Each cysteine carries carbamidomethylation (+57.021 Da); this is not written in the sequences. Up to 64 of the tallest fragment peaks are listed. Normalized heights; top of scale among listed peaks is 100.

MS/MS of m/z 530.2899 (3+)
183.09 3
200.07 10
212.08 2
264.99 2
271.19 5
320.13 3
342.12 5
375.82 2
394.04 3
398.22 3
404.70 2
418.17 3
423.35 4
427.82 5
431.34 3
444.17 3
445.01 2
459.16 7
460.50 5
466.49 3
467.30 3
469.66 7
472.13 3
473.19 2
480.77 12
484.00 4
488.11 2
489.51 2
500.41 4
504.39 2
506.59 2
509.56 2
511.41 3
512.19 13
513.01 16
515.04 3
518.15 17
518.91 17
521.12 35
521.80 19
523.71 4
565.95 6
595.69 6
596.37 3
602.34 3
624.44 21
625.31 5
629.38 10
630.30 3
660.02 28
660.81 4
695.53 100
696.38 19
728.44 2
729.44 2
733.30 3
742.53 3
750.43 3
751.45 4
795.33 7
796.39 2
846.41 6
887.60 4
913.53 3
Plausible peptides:
1. AQAAGPDHLVGLGNLR (0.99)
PTMs: none | Elemental formula: C68H113N23O21 | Calculated monoisotopic mass: 1587.8481 Da | Matched intensity: 40% | Cleavages seen: 6 of 15 | Protein match: Large ribosomal subunit protein uL15/eL18 domain-containing protein (CHLRE_11g476800v5, A0A2K3D8F3) | Protein positions: 106-121 | Organism: Chlamydomonas reinhardtii | Termini: one end was not made by the enzyme
Peak identities: y4 = 459.16; y6 = 629.38; y7 = 728.44; y12^2 = 624.44; y13^2 = 660.02; y14^2 = 695.53; b2 = 200.07; b4 = 342.12; b10^2 = 480.77; b2-NH3 = 183.09; y6 M+1 = 630.30

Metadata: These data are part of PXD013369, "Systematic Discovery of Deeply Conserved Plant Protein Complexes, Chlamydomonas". Source organism: Chlamydomonas reinhardtii. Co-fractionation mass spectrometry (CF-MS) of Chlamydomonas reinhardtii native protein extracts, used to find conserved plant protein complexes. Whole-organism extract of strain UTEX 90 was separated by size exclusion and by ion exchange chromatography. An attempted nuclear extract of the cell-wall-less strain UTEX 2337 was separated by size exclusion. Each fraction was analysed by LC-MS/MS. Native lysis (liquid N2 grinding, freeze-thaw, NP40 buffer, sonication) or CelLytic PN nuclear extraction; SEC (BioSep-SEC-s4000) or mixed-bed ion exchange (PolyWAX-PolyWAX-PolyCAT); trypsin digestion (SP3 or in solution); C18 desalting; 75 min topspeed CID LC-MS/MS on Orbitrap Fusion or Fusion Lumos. Recorded for this sample: run type: fraction series; strain: UTEX 2337 (cell wall-less); material: whole cells; extract: nuclear extract (CelLytic PN kit); method: size exclusion fractionation (BioSep-SEC-s4000), Orbitrap Fusion; fraction: 14. Protease: trypsin. Fragment m/z values are accurate only to about 0.5.